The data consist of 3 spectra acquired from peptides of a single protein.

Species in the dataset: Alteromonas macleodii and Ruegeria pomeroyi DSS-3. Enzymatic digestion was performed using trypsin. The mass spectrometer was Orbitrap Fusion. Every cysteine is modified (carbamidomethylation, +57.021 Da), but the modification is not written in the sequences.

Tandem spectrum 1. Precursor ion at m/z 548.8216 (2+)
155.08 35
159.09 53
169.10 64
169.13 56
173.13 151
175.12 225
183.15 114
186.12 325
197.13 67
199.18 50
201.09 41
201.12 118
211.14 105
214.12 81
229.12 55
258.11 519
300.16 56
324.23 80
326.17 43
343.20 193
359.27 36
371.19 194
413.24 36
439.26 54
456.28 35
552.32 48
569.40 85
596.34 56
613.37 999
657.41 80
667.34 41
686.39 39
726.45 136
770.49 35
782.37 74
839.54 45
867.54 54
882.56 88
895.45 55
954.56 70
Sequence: AADLIPVLER, 99%
Labelled peaks: 613.37 [y5]; 258.11 [b3]; 175.12 [y1]; 371.19 [b4]; 343.20 [a4]; 726.45 [y6]; 183.15 [IP-28 internal]; 211.14 [IP internal]; 324.23 [LIP internal]; 954.56 [y8]; 197.13 [PV internal]; 300.16 [ADL internal]; 169.13 [PV-28 internal]; 596.34 [y5-17]; 229.12 [DL internal]; 439.26 [DLIP internal]; 839.54 [y7]; 413.24 [ADLI internal]
Apparently also in the isolation window: SLIDDYLTR (2+), giving 201.12 [b2]; 552.32 [y4]; 667.34 [y5]; 782.37 [y6]; 895.45 [y7]

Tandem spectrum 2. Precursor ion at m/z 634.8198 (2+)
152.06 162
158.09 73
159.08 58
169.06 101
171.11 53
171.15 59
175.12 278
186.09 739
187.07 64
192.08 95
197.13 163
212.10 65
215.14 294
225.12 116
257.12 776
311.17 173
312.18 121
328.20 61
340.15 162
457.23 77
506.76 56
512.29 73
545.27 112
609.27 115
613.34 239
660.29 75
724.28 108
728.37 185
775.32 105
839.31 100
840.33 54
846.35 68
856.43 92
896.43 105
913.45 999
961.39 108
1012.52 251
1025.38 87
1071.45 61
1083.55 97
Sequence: ANAVGQDTSLHR, 99%
Labelled peaks: 913.45 [y8]; 257.12 [b3]; 186.09 [b2]; 175.12 [y1]; 1012.52 [y9]; 613.34 [y5]; 728.37 [y6]; 312.18 [y2]; 169.06 [b2-17]; 1083.55 [y10]; 856.43 [y7]; 457.23 [y8^2]; 512.29 [y4]; 158.09 [a2]; 506.76 [y9^2]; 171.11 [AV internal]

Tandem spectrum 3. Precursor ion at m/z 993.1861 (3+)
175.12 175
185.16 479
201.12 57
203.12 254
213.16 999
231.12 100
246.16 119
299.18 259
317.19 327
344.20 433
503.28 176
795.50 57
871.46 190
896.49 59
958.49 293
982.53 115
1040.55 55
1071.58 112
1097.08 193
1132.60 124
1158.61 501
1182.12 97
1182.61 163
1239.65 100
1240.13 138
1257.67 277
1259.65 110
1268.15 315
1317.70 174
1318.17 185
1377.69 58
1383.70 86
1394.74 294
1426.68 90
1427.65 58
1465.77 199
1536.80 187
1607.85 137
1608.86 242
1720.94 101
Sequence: VLMVGDGLNDTAALAAAHVSISPASALDAAR, 99%
Labelled peaks: 213.16 [b2]; 1158.61 [y12]; 185.16 [a2]; 344.20 [b3]; 317.19 [y3]; 1268.15 [y27^2]; 1394.74 [y14]; 958.49 [y10]; 1257.67 [y13]; 203.12 [MV-28 internal]; 1608.86 [y17 13C]; 1465.77 [y15]; 1097.08 [y23^2]; 871.46 [y9]; 1536.80 [y16]; 175.12 [y1]; 1182.61 [y25^2 13C]; 1607.85 [y17]; 246.16 [y2]; 982.53 [y21^2]; 1071.58 [y11]; 1720.94 [y18]; 231.12 [MV internal]; 1239.65 [y26^2]; 1182.12 [y25^2]; 896.49 [y19^2]; 201.12 [SI internal]

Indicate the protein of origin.
Copper-translocating P-type ATPase (SPO3520, Q5LMP3, Ruegeria pomeroyi).

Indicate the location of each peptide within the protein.
AADLIPVLER (80-89), ANAVGQDTSLHR (326-337), VLMVGDGLNDTAALAAAHVSISPASALDAAR (619-649).

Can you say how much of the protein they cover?
53 of 725 residues, which is 7%.